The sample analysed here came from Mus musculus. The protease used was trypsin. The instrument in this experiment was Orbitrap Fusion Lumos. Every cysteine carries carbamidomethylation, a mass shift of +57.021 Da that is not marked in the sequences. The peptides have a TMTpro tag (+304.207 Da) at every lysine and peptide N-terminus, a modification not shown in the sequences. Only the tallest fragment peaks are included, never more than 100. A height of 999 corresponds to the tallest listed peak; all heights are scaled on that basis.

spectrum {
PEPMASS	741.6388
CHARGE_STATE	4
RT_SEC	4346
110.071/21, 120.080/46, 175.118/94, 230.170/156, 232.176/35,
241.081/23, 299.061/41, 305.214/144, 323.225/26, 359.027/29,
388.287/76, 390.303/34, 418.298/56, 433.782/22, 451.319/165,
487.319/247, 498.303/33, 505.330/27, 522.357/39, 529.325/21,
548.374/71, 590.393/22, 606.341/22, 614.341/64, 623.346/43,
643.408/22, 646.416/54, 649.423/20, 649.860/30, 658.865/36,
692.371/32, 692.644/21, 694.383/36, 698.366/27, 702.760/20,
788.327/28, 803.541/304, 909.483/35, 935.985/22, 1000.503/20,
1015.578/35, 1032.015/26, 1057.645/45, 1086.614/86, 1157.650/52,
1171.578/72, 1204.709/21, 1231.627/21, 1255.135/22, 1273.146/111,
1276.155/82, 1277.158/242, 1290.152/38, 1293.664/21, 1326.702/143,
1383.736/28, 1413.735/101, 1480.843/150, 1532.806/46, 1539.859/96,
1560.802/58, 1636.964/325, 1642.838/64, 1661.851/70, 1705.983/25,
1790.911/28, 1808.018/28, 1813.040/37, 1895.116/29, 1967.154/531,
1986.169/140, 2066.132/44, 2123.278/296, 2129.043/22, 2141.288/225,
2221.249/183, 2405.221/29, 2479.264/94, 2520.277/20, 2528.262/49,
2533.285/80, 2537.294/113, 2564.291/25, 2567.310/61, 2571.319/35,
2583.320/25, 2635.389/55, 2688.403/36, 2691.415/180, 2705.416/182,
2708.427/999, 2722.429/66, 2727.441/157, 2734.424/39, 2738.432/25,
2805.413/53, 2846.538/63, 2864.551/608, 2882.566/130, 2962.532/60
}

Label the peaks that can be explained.
y4 803.541
whole tag 305.214
b6 1326.702
b7 1413.735
y11-98 1539.859
y1 175.118
b9 1661.851
b8 1560.802
immonium F 120.080
a8 1532.806
y7-98 1057.645
b3(2+) 498.303
b10-18 1790.911
b7-18(2+) 698.366
b13-98(2+) 1032.015
y16-98 2129.043
b2(2+) 433.782
y14-98(2+) 935.985
b5(2+) 606.341
y2-17 590.393
y8-98 1204.709
y7-98(2+) 529.325
y15-98(2+) 1000.503

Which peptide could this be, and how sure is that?
KEESEDSFTFGQS[Phospho]PVKR, 0.99

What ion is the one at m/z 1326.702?
At m/z 1326.702: b6, corresponding to the first 6 residues (KEESED), charge 1+.

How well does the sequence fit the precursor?
Calc. m/z 741.6388, error +0.1 ppm.

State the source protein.
S1 RNA-binding domain-containing protein 1 (Srbd1, Q497V5), residues 162 to 178.

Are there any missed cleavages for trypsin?
2; cleavage was missed after K1 and K16.